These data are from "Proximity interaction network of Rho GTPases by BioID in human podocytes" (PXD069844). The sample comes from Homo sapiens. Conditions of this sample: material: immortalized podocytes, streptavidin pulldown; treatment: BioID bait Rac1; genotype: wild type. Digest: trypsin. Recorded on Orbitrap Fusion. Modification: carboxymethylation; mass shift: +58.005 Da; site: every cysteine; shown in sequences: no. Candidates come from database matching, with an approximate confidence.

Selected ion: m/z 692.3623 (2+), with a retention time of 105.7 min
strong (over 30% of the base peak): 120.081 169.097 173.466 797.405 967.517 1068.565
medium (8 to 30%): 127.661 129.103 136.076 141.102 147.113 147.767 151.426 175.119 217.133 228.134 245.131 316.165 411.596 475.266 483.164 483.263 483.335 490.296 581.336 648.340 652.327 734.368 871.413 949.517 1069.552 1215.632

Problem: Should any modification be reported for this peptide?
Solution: No modifications to list.

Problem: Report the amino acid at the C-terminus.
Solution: Lysine, symbol K.

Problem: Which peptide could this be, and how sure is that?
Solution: APFTGITDFSVTK
Certainty: very strong, 99%

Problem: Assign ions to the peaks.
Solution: 120.081 = imm(F), 129.103 = y1-H2O, 141.102 = a2, 147.113 = y1, 169.097 = b2, 217.133 = int(PF-CO), 245.131 = int(PF), 316.165 = b3, 581.336 = y5, 648.340 = y12-NH3++, 797.405 = y7, 949.517 = y9-H2O, 967.517 = y9, 1068.565 = y10, 1215.632 = y11

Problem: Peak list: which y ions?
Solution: y1, y5, y7, y9, y10 and y11.

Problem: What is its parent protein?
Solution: CNK3/IPCEF1 fusion protein (CNK3/IPCEF1, G9CGD6), residues 141 to 153 (not unique: other genes encoding it, 1).

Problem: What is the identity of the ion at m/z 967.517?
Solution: m/z 967.517 = y9; the last 9 residues (GITDFSVTK), charge 1+.